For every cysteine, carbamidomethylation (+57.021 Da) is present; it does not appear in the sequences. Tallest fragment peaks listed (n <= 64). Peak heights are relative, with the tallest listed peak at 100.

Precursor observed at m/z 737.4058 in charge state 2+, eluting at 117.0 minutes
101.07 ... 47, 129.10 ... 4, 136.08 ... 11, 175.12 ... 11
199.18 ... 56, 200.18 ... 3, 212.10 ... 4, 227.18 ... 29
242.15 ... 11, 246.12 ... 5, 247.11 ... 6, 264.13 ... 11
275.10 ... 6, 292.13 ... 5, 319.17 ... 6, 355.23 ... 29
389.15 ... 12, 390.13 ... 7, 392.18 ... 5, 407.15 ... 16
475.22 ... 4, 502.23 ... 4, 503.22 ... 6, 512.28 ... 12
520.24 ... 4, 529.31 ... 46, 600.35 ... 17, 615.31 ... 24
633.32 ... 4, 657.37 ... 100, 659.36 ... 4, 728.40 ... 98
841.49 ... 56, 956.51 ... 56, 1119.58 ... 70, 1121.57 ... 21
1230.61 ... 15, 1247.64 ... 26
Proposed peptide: LIQYDLAGAPLGSR
Match confidence: confident
Alternative assignments: none
Mods: none | Formula: C66H108N18O20 | Calculated mass: 1472.7987 Da | Mass error: -1.1 ppm | Bond coverage: 10 of 13 | Measured neutral mass: 1472.797 Da
Marked peaks: 101.07 imm. Q, 136.08 imm. Y, 175.12 y1, 199.18 a2, 227.18 b2, 242.15 internal IQ, 264.13 internal QY-CO, 292.13 internal QY, 319.17 y3, 355.23 b3, 392.18 internal YDL, 407.15 internal QYD, 512.28 y5-NH3, 520.24 internal IQYD, 529.31 y5, 600.35 y6, 615.31 b5-H2O, 633.32 b5, 657.37 y7, 728.40 y8, 841.49 y9, 956.51 y10, 1119.58 y11, 1230.61 y12-NH3, 1247.64 y12

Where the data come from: Digested with trypsin. Mass spectrometer used: Q Exactive.